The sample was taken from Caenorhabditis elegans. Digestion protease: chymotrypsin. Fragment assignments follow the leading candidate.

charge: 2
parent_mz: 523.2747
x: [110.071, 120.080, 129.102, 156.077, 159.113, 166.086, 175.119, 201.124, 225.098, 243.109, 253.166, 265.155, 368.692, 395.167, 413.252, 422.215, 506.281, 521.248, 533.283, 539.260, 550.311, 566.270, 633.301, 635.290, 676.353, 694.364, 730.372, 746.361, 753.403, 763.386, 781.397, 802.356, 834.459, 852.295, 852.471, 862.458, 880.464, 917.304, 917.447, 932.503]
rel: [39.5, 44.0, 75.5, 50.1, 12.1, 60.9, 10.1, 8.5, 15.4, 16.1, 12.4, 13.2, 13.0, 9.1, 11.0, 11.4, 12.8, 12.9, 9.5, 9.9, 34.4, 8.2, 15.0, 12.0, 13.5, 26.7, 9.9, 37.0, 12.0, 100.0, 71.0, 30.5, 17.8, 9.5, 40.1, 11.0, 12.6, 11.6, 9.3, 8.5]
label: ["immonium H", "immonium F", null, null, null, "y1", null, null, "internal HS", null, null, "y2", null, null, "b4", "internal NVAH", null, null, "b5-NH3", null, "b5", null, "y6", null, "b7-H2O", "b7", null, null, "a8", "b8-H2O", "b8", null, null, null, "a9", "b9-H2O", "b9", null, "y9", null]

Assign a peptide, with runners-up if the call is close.
1. KNVAHSGSVF [0.99]

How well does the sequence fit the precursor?
The m/z calculates to 523.2749, so the error is -0.4 ppm.

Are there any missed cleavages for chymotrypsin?
No site was missed.

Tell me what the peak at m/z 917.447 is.
m/z 917.447 represents y9, namely the last 9 residues (NVAHSGSVF), charge 1+.

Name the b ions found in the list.
b4, b5, b7, b8 and b9.